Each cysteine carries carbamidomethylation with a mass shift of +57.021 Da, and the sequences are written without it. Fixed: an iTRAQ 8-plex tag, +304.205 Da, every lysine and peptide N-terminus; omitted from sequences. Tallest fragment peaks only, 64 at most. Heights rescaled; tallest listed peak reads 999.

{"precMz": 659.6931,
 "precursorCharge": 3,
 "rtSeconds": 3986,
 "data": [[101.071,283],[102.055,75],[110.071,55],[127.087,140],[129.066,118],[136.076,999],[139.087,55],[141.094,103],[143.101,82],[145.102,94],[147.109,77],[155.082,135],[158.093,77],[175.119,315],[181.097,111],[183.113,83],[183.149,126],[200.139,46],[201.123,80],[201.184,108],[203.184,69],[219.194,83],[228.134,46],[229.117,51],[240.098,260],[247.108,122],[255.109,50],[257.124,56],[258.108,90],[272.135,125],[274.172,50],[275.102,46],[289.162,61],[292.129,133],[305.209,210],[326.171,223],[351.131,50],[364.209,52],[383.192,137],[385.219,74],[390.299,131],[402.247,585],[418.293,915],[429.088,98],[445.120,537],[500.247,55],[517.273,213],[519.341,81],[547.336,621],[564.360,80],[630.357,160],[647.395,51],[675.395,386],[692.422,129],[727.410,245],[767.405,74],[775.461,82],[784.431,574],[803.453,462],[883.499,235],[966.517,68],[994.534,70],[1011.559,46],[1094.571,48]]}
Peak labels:
| m/z | ion |
|---|---|
| 175.119 | y1 +R |
| 289.162 | y2 +N |
| 402.247 | y3 +L |
| 517.273 | y4 +D |
| 630.357 | y5 +L |
| 727.410 | y6 +P |
| 364.209 | y6++ |
| 784.431 | y7 +G |
| 883.499 | y8 +V |
| 1011.559 | y9 +Q |
| 418.293 | b1 +I |
| 547.336 | b2 +E |
| 675.395 | b3 +Q |
| 803.453 | b4 +Q |
| 966.517 | b5 +Y |
| 1094.571 | b6 +Q |
| 158.093 | y1-NH3 |
| 272.135 | y2-NH3 |
| 385.219 | y3-NH3 |
| 500.247 | y4-NH3 |
| 767.405 | y7-NH3 |
| 994.534 | y9-NH3 |
| 390.299 | a1 |
| 519.341 | a2 |
| 647.395 | a3 |
| 775.461 | a4 |
| 127.087 | int GP-CO |
| 155.082 | int GP |
| 200.139 | int QV-CO |
| 201.123 | int LD-CO |
| 228.134 | int QV |
| 229.117 | int LD |
| 240.098 | int EQ-H2O |
| 257.124 | int QQ |
| 258.108 | int EQ |
| 292.129 | int QY |
| 326.171 | int PLD |
| 383.192 | int GPLD |
| 101.071 | Q immonium |
| 102.055 | E immonium |
| 136.076 | Y immonium |
| 305.209 | cleaved tag |
Candidate: IEQQYQVGPLDLNR - 0.99
Modified residues: only the fixed ones
Elemental formula: C80[13C]7H141N24[15N]O27
Calculated monoisotopic mass: 1976.0634 Da
Cleavages seen: 13 of 13
Measured neutral mass: 1976.057 Da
Order taken from the database: none

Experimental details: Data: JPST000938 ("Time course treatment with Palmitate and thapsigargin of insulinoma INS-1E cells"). organism=Rattus rattus. The proteins were cleaved with trypsin. Instrument and fragmentation method: LTQ Orbitrap Velos, HCD.